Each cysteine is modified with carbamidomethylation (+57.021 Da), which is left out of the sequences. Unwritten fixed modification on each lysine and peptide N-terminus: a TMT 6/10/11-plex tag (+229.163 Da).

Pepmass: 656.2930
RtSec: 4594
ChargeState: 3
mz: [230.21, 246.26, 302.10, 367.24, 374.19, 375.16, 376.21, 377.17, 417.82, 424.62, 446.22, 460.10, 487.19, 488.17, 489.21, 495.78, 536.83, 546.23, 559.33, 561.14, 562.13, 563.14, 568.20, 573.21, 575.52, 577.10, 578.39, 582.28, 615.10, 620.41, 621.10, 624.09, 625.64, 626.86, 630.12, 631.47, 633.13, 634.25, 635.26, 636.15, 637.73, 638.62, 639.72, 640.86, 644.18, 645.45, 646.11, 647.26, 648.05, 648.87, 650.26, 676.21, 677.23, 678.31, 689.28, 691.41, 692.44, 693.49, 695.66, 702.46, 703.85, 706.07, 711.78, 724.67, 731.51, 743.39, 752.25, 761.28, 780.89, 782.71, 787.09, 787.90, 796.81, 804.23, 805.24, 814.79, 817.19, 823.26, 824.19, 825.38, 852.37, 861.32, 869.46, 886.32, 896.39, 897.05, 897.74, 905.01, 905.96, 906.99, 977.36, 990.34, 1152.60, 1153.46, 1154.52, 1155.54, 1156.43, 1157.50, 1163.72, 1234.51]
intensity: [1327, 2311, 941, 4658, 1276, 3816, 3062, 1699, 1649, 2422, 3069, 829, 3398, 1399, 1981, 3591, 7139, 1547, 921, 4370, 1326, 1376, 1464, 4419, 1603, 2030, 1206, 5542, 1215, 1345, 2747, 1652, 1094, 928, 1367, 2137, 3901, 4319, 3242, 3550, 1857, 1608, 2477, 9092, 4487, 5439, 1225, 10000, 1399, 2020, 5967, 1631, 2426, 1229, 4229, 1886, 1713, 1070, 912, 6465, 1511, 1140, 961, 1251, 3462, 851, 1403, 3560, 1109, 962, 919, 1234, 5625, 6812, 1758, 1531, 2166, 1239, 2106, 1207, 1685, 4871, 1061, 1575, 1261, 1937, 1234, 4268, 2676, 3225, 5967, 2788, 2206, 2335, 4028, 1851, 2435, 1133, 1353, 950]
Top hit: ETIEDCWDQDAEAR
Confidence: 99%
Precursor mass error: -0.3 ppm
Bond coverage: 10 of 13
Observed mass: 1965.857 Da
Stretches of unproven order: E1-T2, I3-E4, D5-C6
Marked peaks: 375.16 y3 +EAR; 446.22 y4 +A; 561.14 y5 +D; 689.28 y6 +Q; 804.23 y7 +D; 990.34 y8 +W; 495.78 y8++; 633.13 y10++ +DC; 460.10 b2 +ET; 702.46 b4 +IE; 977.36 b6 +DC; 582.28 b7++ +W; 639.72 b8++ +D; 703.85 b9++ +Q; 761.28 b10++ +D; 796.81 b11++ +A; 861.32 b12++ +E; 897.05 b13++ +A; 787.90 b11-H2O++; 573.21 b3 or b7-H2O++; 650.26 p-H2O+++; 562.13 y5 M+1; 805.24 y7 M+1

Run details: The specimen is from Mus musculus. The proteins had been digested by trypsin. Fragmented by CID. Fragment tolerance: 0.5 m/z.